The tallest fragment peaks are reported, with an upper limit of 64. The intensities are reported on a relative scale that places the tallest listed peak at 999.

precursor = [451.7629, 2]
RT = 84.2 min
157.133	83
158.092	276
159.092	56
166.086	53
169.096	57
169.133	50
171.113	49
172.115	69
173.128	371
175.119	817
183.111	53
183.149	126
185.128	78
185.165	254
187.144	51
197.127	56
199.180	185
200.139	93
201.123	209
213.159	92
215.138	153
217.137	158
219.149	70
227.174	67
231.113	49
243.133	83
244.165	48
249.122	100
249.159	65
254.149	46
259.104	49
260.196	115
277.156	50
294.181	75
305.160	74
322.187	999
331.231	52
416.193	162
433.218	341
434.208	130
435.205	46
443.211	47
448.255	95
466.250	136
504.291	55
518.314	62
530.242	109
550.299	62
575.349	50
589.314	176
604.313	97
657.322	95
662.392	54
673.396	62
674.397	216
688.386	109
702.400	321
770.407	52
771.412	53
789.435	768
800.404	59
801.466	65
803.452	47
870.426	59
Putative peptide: ISLEEALK
Probability correct: 99%
Other candidates: none
Molecular formula: C40H71N9O14 | Monoisotopic mass: 901.5120 Da | Error: -0.9 ppm | Source protein: Ig-like SoxY domain-containing protein (aq_1810, O67675) | Protein's organism: Aquifex aeolicus | Order not fixed by the main ion series: L7-K8
Assignments: 173.128: a2; 183.111: b2-H2O; 201.123: b2; 260.196: y2; 331.231: y3; 443.211: int(LEEA); 589.314: y5; 702.400: y6; 771.412: y7-H2O; 789.435: y7

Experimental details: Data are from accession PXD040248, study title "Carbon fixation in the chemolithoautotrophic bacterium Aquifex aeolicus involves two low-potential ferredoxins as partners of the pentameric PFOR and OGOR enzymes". Sample from Aquifex aeolicus. Experimental condition: strain: VF5; material: cells; medium: SME mineral medium with thiosulfate under H2/CO2; time: late exponential phase; extract: total protein extract (5% SDS), S-Trap digestion. Cleaved with trypsin. Fragment spectra were generated by HCD and measured on Q Exactive.